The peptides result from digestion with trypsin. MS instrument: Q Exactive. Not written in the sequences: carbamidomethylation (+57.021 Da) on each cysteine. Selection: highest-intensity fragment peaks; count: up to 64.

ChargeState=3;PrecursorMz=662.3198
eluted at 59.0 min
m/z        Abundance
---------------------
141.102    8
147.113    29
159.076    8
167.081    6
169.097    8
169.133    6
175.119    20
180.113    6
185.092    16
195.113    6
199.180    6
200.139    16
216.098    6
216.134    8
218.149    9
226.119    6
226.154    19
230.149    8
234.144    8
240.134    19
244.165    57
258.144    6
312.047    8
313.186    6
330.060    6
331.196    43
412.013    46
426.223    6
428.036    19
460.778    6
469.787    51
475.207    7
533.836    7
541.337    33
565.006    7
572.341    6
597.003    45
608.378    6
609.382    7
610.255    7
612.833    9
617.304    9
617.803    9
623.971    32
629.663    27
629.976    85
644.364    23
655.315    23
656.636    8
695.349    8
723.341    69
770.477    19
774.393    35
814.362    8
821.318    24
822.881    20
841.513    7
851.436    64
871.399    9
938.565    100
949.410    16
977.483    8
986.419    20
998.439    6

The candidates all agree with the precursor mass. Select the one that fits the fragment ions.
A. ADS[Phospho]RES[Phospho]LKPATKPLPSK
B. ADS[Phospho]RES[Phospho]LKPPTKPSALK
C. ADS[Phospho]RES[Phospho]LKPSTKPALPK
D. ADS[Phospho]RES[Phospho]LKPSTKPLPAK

A
Counting the matched b and y ions gives 9 for A, 5 for B, 7 for C and 6 for D.

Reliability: secure, 99%
Annotation:
147.113 → y1
159.076 → a2
216.134 → y2-H2O
234.144 → y2
313.186 → y3-H2O
331.196 → y3
460.778 → y9-H2O++
469.787 → y9++
475.207 → b8-H3PO4++
533.836 → y10++
541.337 → y5
608.378 → PATKPL internal
629.663 → parent-H3PO4+++
656.636 → parent-NH3+++
770.477 → y7
821.318 → b7-H3PO4
841.513 → y8
938.565 → y9
949.410 → b8-H3PO4